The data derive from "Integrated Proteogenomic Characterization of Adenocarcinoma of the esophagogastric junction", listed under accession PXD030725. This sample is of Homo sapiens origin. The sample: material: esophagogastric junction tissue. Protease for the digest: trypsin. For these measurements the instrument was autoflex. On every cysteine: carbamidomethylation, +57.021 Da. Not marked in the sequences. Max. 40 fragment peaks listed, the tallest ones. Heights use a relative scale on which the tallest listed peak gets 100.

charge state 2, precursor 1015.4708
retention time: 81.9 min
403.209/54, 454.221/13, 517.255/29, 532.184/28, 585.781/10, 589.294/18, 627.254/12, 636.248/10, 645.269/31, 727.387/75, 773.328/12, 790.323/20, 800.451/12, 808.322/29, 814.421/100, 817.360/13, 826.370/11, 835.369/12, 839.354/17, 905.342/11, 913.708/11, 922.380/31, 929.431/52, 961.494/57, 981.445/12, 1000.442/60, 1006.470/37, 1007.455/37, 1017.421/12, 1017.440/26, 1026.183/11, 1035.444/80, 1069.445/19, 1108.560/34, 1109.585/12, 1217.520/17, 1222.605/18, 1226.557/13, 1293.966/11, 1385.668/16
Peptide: ATEN[Deamidated]DIYNFFSPLNPMR (very likely, 95%)
Mods: deamidation on N4
Theoretical neutral mass: 2028.9251 Da
Error: +0.9 ppm
Explained intensity: 60%
Cleavages seen: 10 of 16
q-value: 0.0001
Protein: Heterogeneous nuclear ribonucleoprotein H2 (HNRNPH2, P55795)
Precursor neutral mass: 2028.927 Da
What each peak is:
- y3, 403.209
- y4, 517.255
- b5, 532.184
- b6-18, 627.254
- b6, 645.269
- y6, 727.387
- b7-18, 790.323
- b7, 808.322
- y7, 814.421
- b8-17, 905.342
- b8, 922.380
- y15^2, 929.431
- y8, 961.494
- parent-18^2, 1006.470
- b9, 1069.445
- y9, 1108.560
- y10, 1222.605
- y11, 1385.668